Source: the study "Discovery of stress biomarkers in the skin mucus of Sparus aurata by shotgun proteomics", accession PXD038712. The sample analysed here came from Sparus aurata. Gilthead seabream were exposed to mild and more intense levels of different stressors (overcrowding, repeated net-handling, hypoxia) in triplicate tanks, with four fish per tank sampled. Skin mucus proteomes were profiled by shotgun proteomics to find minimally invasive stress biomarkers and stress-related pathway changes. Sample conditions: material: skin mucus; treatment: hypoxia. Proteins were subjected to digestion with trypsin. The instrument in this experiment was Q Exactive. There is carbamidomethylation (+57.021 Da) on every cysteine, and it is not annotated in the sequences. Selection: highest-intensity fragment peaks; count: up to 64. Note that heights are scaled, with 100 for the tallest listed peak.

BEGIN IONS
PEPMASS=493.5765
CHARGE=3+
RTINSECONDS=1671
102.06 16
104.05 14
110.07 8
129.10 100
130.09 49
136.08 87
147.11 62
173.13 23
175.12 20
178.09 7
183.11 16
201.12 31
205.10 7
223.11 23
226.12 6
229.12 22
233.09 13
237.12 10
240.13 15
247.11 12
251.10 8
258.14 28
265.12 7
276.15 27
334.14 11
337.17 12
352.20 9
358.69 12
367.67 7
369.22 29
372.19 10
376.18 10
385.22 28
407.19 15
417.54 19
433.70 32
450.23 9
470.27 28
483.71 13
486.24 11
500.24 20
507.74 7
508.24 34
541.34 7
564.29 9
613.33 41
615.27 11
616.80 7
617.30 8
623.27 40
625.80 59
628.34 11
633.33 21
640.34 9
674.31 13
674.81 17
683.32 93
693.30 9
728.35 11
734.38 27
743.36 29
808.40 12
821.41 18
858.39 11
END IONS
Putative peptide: LDLRDDKDTMEK 99%
Mods: none | Formula: C60H103N17O24S | Theoretical neutral mass: 1477.7083 Da | Mass error: -0.4 ppm | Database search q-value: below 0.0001 | Organism: Sparus aurata | Measured neutral mass: 1477.708 Da
Peak annotations:
| m/z | ion |
|---|---|
| 147.11 | y1+ |
| 276.15 | y2+ |
| 407.19 | y3+ |
| 508.24 | y4+ |
| 623.27 | y5+ |
| 376.18 | y6++ |
| 433.70 | y7++ |
| 625.80 | y10++ |
| 417.54 | y10+++ |
| 683.32 | y11++ |
| 229.12 | b2+ |
| 613.33 | b5+ |
| 728.35 | b6+ |
| 486.24 | b8++ |
| 129.10 | y1-H2O+ |
| 130.09 | y1-NH3+ |
| 258.14 | y2-H2O+ |
| 367.67 | y6-NH3++ |
| 616.80 | y10-H2O++ |
| 617.30 | y10-NH3++ |
| 674.31 | y11-H2O++ |
| 674.81 | y11-NH3++ |
| 201.12 | a2+ |
| 205.10 | TM-CO internal |
| 233.09 | TM internal |
| 385.22 | DLR internal |
| 500.24 | DLRD internal |
| 102.06 | imm E |
| 104.05 | imm M |